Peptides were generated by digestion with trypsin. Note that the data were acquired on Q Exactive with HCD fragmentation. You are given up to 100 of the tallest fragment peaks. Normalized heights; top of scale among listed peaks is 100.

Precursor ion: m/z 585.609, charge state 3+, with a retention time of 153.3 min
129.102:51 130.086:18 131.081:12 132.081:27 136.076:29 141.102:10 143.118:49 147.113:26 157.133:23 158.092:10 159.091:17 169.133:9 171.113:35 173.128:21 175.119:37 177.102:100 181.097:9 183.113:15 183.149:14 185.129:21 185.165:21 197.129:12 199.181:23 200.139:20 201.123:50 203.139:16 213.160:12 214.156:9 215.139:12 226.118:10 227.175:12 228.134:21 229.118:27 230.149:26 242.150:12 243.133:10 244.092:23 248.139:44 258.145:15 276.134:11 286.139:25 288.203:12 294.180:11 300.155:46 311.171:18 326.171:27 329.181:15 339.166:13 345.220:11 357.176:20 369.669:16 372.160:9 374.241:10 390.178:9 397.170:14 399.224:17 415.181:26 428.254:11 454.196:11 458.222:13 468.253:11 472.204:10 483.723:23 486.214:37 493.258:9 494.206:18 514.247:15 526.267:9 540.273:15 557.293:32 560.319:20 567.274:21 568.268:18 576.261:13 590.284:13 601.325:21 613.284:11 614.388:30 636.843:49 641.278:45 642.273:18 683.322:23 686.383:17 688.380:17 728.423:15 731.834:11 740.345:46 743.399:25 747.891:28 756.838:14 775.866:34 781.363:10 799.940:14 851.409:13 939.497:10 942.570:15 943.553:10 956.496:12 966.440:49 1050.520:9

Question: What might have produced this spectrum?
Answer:
* [+57.0215]-FANWEDGDRIEAFK, probability 0.85

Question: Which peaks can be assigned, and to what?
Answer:
129.102 → y1-H2O
130.086 → y1-NH3
147.113 → y1
159.091 → immonium W
177.102 → a1
183.113 → y3²⁺
248.139 → a2
276.134 → b2
294.180 → y2
372.160 → b3-H2O
390.178 → b3
468.253 → y8²⁺
576.261 → b4
590.284 → y10²⁺
683.322 → y11²⁺
731.834 → y12-NH3²⁺
740.345 → y12²⁺
775.866 → y13²⁺
1050.520 → y9